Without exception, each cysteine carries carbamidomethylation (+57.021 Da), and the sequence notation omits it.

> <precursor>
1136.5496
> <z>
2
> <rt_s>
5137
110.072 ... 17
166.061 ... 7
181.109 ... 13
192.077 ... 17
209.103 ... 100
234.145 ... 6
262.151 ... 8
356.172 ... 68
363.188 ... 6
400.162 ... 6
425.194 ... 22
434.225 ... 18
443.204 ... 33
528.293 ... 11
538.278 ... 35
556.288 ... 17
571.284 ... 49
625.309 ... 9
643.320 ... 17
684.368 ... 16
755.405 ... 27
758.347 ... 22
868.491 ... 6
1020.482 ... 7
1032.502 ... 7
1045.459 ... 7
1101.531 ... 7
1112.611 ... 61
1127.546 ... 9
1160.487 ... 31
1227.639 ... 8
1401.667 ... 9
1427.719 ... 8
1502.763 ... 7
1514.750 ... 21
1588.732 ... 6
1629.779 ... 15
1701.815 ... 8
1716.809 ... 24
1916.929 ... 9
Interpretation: AHFSISN(deam)SAEDPFIAIHAESK
Est. probability: 0.99
PTMs: deamidation on N7
Chemical formula: C101H150N26O34
Calculated monoisotopic mass: 2271.0808 Da
Bonds covered: 16 of 20
Measured neutral mass: 2271.085 Da
Stretches of unproven order: A1-H2, A9-E10, P12-F13, S20-K21
Ion assignments: immonium H at 110.072 | a2 at 181.109 | b2 at 209.103 | y2 at 234.145 | b3 at 356.172 | y3 at 363.188 | b4-H2O at 425.194 | y4 at 434.225 | b4 at 443.204 | a5 at 528.293 | b5-H2O at 538.278 | b5 at 556.288 | y5 at 571.284 | b6-H2O at 625.309 | b6 at 643.320 | y6 at 684.368 | y7 at 755.405 | b7 at 758.347 | y8 at 868.491 | y19(2+) at 1032.502 | b10 at 1045.459 | y10 at 1112.611 | precursor-H2O(2+) at 1127.546 | b11 at 1160.487 | y11 at 1227.639 | y13 at 1427.719 | y14 at 1514.750 | b15 at 1588.732 | y15 at 1629.779 | b16 at 1701.815 | y16 at 1716.809 | y18 at 1916.929

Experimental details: The specimen is from Homo sapiens. Conditions of this sample: material: saliva; clinical group: healthy; fraction: 8. Digestion of the proteins employed trypsin. The experiment used HCD for fragmentation.